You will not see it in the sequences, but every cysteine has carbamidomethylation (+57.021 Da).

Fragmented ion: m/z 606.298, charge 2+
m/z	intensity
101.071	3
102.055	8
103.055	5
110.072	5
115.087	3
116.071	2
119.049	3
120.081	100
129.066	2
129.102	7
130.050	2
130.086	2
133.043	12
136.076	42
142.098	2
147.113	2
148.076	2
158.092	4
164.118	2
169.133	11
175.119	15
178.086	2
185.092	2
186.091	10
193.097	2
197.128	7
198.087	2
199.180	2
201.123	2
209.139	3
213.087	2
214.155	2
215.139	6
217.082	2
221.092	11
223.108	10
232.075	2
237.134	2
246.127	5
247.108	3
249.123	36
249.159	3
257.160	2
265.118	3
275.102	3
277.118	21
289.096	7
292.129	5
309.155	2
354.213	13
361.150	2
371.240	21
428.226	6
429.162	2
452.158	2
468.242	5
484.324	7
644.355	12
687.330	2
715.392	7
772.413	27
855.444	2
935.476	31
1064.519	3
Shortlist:
* FEYGACIPVR: very strong
Intensity explained: 78% | Cleavages seen: 8 of 9 | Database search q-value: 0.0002 | Observed mass: 1210.581 Da | Order taken from the database: P8-V9
Ions assigned: 101.07 = int GA-CO | 102.06 = E immonium | 120.08 = F immonium | 129.07 = int GA | 133.04 = C(cam) immonium | 136.08 = Y immonium | 158.09 = y1-NH3 | 169.13 = int PV-CO | 175.12 = y1 | 193.10 = int YG-CO | 197.13 = int PV | 221.09 = int YG | 232.08 = int AC | 249.12 = a2 | 257.16 = y2-NH3 | 277.12 = b2 | 289.10 = int GAC | 292.13 = int YGA | 354.21 = y3-NH3 | 371.24 = y3 | 452.16 = int YGAC | 468.24 = y8(2+) | 484.32 = y4 | 644.36 = y5 | 715.39 = y6 | 772.41 = y7 | 935.48 = y8 | 1064.52 = y9

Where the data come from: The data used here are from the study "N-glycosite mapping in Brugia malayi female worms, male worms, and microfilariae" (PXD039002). Species: Brugia malayi. The proteins had been digested by trypsin. Precursors were fragmented using HCD; instrument: Q Exactive.